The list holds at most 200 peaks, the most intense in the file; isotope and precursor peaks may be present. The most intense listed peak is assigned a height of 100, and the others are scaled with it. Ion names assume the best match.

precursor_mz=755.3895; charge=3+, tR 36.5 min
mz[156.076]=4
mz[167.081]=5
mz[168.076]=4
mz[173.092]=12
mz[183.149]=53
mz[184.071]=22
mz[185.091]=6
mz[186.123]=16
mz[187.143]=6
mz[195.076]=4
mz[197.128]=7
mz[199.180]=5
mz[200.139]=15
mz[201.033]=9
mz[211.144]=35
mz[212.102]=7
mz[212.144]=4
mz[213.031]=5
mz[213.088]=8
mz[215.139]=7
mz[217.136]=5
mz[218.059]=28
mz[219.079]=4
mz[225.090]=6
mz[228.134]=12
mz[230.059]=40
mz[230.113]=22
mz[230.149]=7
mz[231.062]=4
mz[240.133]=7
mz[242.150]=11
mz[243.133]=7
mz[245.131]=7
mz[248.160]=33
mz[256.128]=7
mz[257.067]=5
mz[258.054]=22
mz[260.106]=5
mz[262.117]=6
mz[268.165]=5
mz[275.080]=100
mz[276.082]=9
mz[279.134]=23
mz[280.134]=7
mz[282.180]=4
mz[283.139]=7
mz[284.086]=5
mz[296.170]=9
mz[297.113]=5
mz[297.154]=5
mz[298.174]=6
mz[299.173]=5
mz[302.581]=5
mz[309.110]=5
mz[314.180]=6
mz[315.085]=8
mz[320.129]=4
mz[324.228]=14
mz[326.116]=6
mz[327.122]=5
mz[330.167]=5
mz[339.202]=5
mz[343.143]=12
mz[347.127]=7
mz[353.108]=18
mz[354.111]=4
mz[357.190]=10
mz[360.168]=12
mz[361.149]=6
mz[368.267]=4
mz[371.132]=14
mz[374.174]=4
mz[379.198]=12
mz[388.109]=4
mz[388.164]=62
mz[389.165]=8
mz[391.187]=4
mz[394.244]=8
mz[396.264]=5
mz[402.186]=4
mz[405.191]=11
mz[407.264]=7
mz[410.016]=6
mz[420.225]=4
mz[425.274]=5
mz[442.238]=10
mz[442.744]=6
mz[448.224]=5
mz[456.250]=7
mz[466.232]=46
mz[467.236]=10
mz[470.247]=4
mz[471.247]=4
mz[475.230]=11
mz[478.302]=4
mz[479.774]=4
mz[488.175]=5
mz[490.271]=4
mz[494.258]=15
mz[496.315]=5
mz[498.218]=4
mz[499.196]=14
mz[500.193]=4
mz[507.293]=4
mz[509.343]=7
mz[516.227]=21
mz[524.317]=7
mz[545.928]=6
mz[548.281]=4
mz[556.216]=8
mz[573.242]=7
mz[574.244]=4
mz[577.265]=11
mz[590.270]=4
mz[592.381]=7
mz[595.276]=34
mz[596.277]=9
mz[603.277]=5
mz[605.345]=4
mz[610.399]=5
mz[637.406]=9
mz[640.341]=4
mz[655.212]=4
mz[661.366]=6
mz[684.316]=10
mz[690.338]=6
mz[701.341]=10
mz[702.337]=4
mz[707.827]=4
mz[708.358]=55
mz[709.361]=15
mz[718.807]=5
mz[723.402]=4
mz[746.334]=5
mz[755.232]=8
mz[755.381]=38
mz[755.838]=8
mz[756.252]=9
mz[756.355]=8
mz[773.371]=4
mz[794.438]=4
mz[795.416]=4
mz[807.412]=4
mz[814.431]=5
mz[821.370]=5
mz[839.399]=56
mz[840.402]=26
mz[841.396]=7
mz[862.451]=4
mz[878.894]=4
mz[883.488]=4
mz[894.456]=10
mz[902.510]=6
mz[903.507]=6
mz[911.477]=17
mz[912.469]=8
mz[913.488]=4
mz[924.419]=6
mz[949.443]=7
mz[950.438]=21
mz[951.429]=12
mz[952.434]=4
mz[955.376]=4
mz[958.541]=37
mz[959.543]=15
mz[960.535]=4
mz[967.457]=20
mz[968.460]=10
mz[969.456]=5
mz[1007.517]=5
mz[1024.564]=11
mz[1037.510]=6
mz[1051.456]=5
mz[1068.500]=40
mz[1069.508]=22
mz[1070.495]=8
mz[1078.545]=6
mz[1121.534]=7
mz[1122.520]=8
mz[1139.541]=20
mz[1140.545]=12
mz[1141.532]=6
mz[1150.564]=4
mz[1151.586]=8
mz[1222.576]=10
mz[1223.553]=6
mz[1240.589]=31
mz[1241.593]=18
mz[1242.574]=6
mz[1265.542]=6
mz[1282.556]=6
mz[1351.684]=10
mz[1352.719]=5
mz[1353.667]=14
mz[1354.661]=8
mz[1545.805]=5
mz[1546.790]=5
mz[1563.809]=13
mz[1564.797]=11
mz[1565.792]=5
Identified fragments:
248.160: y2 +TK
379.198: y3 +M
466.232: y4 +S
595.276: y5 +E
708.358: y6 +L
839.399: y7 +M
967.457: y8 +Q
1068.500: y9 +T
1139.541: y10 +A
1240.589: y11 +T
1353.667: y12 +I
1563.809: y14 +PI
275.080: b2 +C[+57.0215]N
388.164: b3 +L
516.227: b4 +Q
573.242: b5 +G
701.341: b6 +K
911.477: b8 +PI
1024.564: b9 +I
230.149: y2-18
448.224: y4-18
577.265: y5-18
949.443: y8-18
950.438: y8-17
475.230: y8-18^2+
1121.534: y10-18
1122.520: y10-17
1222.576: y11-18
1223.553: y11-17
1545.805: y14-18
1546.790: y14-17
257.067: b2-18
258.054: b2-17
371.132: b3-17
498.218: b4-18
499.196: b4-17
556.216: b5-17
684.316: b6-17
391.187: b7-17^2+
894.456: b8-17
640.341: b12-18^2+
360.168: a3
755.381: precursor^3+
173.092: int(TA)
183.149: int(PI-28)
186.123: int(GK)
187.143: int(IT-28)
197.128: int(IT-18)
200.139: int(NL-28)
211.144: int(PI)
212.102: int(TQ-18)
215.139: int(IT)
217.136: int(ML-28)
219.079: int(SM)
228.134: int(NL)
230.113: int(TQ)
242.150: int(LQ)
243.133: int(LE)
245.131: int(ML)
260.106: int(QM)
299.173: int(LQG)
314.180: int(QGK)
320.129: int(SMT)
324.228: int(PII)
330.167: int(LES)
374.174: int(MLE)
425.274: int(PIIT)
496.315: int(PIITA)
276.082: b2 iso1
389.165: b3 iso1
467.236: y4 iso1
574.244: b5 iso1
596.277: y5 iso1
709.361: y6 iso1
840.402: y7 iso1
968.460: y8 iso1
969.456: y8 iso2
1069.508: y9 iso1
1140.545: y10 iso1
1241.593: y11 iso1
1354.661: y12 iso1
Best match: C[+57.0215]NLQGKPIITATQMLESMTK - secure
Formula: C95H166N26O31S3 | Theoretical neutral mass: 2263.1374 Da | Explained intensity: 60% | Bond coverage: 16 of 19 | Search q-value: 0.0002 | Protein: Pyruvate kinase (PF3D7_0626800, C6KTA4) | Organism: Plasmodium falciparum

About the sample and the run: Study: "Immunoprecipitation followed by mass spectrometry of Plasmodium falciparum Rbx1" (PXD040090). Sample origin: Plasmodium falciparum 3D7. Conditions of this sample: genotype: episomal PfRbx1-myc expression; treatment: Myc-Trap immunoprecipitation; extract: anti-Myc immunoprecipitate eluate. Cleaved with trypsin. Spectra from Q Exactive HF, fragmentation method HCD.